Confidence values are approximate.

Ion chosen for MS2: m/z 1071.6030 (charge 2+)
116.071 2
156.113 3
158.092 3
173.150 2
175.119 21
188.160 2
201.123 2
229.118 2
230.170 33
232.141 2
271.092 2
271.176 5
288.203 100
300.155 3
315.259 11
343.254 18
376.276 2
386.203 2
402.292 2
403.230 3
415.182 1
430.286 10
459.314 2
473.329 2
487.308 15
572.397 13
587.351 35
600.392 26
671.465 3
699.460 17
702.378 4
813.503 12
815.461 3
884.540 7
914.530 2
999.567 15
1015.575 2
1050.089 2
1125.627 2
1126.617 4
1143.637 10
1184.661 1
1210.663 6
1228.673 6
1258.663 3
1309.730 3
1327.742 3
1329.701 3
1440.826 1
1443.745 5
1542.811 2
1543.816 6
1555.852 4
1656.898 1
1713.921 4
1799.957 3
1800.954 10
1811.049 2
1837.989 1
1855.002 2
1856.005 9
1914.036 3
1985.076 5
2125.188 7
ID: [TMT6plex]-LSGLVNADQTVIDALDIR
Confidence: 0.99
PTMs: a TMT 6/10/11-plex tag on the N-terminus
Calculated mass: 2141.1895 Da
Mass error: +0.9 ppm
Bond coverage: 16 of 17
Protein: ATP-dependent helicase/deoxyribonuclease subunit B (addB, Q99VC4)
Location: 1026-1043
Neutral mass: 2141.191 Da
Annotated peaks:
158.092	y1-NH3+
175.119	y1+
201.123	TV internal
229.118	ID internal
230.170	cleaved tag
271.176	y2-NH3+
288.203	y2+
300.155	IDA internal
315.259	a1+
343.254	b1+
386.203	y3-NH3+
402.292	a2+
403.230	y3+
415.182	DALD internal
430.286	b2+
459.314	a3+
487.308	b3+
572.397	a4+
587.351	y5+
600.392	b4+
671.465	a5+
699.460	b5+
702.378	y6+
813.503	b6+
815.461	y7+
884.540	b7+
914.530	y8+
999.567	b8+
1015.575	y9+
1125.627	y10-H2O+
1126.617	y10-NH3+
1143.637	y10+
1210.663	b10-H2O+
1228.673	b10+
1258.663	y11+
1309.730	b11-H2O+
1327.742	b11+
1329.701	y12+
1440.826	b12+
1443.745	y13+
1542.811	y14+
1555.852	b13+
1799.957	y17+
1837.989	b16-NH3+
1855.002	b16+

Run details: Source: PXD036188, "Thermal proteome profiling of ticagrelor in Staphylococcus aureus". Sample: Staphylococcus aureus. The sample: tmt mix: ticagrelor doses and temperatures (2D thermal proteome profiling). Proteolysis was carried out with trypsin. Data were collected on Q Exactive.